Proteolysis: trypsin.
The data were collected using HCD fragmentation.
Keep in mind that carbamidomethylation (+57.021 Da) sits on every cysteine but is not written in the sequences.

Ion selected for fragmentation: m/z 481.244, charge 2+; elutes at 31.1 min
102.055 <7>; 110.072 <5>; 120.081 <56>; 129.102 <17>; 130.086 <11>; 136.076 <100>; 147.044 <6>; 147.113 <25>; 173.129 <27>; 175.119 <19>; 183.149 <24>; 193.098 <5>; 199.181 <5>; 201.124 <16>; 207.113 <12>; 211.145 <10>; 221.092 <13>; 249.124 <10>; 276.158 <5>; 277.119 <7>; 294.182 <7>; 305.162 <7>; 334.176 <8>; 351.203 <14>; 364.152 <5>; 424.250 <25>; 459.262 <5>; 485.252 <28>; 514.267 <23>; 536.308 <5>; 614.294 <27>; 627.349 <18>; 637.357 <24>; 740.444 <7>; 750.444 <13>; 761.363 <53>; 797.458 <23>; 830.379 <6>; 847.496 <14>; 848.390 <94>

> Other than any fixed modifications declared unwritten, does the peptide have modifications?
No, nothing to report.

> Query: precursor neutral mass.
The value is 960.473 Da, the product of (m/z − 1.00728) and 2.

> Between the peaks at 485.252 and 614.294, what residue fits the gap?
The two peaks differ by 129.042; this matches glutamate (E), residue mass 129.043.

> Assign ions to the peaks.
175.119 is y1 +R; 485.252 is y3 +YF; 614.294 is y4 +E; 761.363 is y5 +F; 848.390 is y6 +S; 201.124 is b2 +IS; 305.162 is y2-NH3; 830.379 is y6-H2O; 173.129 is a2; 249.124 is int(FE-CO); 277.119 is int(FE); 364.152 is int(SFE); 102.055 is immonium E; 120.081 is immonium F; 136.076 is immonium Y

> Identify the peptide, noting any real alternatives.
ISFEYFR (confident)

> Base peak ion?
m/z 136.076 is immonium Y: the immonium ion of tyrosine.